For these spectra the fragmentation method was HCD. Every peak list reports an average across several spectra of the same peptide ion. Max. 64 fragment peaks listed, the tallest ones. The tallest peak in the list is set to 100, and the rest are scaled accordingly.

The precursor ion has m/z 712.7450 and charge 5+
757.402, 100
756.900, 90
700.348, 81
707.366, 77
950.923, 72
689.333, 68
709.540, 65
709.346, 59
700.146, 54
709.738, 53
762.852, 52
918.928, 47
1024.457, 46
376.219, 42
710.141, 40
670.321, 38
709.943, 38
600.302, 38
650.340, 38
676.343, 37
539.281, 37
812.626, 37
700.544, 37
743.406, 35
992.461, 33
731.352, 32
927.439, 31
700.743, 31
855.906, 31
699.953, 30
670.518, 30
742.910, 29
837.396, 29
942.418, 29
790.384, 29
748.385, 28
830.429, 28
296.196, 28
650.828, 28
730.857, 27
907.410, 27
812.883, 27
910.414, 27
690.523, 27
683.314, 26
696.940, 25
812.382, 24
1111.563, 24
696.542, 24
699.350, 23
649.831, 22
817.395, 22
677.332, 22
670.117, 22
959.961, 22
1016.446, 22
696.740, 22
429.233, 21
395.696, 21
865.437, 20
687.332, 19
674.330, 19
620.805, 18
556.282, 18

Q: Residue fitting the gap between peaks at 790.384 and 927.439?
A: They sit 137.055 apart, and that matches histidine (H) (residue mass 137.059).

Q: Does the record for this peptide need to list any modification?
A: Yes; oxidation on M19.

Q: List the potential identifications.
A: LTVDKSRWQQGNVFSCSVM(ox)HEALHNHYTQK
Est. probability: 95%

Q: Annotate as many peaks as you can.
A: 296.196 b(3)-18, 376.219 y(3), 395.696 y(6)^2, 429.233 b(4), 539.281 y(4), 556.282 y(9)^2, 620.805 y(10)^2, 650.340 b(11)^2, 676.343 y(5), 683.314 y(17)^3, 689.333 y(11)^2, 699.953 parent-64^5, 700.146 parent-64^5 iso1, 700.348 parent-64^5 iso2, 700.544 parent-64^5 iso3, 707.366 b(12)^2, 709.346 parent-17^5, 709.540 parent-17^5 iso1, 709.738 parent-17^5 iso2, 709.943 parent-17^5 iso3, 730.857 y(12)-64^2, 731.352 y(12)-64^2 iso1, 748.385 b(13)-17^2, 756.900 b(13)^2, 757.402 b(13)^2 iso1, 762.852 y(12)^2, 790.384 y(6), 812.382 y(13)^2, 812.883 y(13)^2 iso1, 830.429 b(14)^2, 855.906 y(14)^2, 865.437 b(15)-17^2, 907.410 y(15)^2, 910.414 y(7)-17, 918.928 y(16)-64^2, 927.439 y(7), 942.418 y(16)-17^2, 950.923 y(16)^2, 959.961 b(17)-18^2, 992.461 y(17)-64^2, 1024.457 y(17)^2, 1111.563 y(9)

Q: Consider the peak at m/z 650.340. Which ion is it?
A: The ion b(11)^2 gives the peak at m/z 650.340; it corresponds to the first 11 residues (LTVDKSRWQQG), charge 2+.

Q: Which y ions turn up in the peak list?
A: y3, y4, y5, y6, y7, y9, y10, y11, y12, y13, y14, y15, y16 and y17.

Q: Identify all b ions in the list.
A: b4, b11, b12, b13 and b14.